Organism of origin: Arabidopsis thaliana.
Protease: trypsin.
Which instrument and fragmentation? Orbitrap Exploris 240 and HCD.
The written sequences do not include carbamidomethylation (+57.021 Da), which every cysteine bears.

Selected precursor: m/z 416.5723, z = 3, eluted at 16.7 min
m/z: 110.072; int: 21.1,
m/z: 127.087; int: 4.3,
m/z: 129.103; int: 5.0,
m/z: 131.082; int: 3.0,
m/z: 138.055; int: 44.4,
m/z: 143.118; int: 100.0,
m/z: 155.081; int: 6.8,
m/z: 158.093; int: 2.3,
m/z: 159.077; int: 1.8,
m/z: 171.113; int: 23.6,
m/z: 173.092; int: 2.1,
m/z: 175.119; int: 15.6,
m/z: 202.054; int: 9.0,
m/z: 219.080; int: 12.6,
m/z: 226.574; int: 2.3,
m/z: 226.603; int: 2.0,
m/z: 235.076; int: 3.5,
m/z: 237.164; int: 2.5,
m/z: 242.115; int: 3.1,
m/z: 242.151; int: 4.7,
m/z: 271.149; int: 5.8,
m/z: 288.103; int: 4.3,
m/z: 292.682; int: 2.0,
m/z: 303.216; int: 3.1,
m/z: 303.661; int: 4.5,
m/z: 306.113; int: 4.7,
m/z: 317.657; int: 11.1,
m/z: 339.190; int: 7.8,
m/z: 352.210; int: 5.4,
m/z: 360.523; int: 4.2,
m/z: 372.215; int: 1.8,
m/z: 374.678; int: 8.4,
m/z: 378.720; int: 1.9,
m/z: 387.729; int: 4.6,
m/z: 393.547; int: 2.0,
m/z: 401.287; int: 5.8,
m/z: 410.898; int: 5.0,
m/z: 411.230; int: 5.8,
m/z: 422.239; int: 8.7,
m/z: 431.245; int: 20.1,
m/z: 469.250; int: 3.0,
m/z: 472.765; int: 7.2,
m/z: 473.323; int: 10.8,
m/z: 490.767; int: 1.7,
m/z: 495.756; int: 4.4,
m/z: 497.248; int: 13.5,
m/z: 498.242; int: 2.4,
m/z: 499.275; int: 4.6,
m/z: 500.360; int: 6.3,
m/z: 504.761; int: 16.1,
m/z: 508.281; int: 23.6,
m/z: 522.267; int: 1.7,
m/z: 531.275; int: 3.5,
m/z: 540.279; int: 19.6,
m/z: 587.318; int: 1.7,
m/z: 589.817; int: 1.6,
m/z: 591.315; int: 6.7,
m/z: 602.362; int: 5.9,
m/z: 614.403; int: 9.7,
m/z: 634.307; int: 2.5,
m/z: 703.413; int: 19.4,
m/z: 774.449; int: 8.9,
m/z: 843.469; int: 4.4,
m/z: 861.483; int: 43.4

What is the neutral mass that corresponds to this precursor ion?
Mass (neutral) 1246.695 Da, computed as (m/z − 1.00728) × 3.

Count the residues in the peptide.
Residues: 10.

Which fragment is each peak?
y1 +R at 175.119, y3 +LL at 401.287, y4 +V at 500.360, y5 +N at 614.403, b2 +RN at 271.149, b4 +PE at 497.248, b5 +H at 634.307, b5(2+) at 317.657, b6(2+) +N at 374.678, y1-17 at 158.093, a4 at 469.250, parent-17(3+) at 410.898, Imm-H at 110.072, parent-17(3+) iso1 at 411.230

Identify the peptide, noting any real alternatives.
#1 RNPEHNVLLR, probability 99%

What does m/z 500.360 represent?
The peak at m/z 500.360 comes from y4, that is, the last 4 residues (VLLR), charge 1+.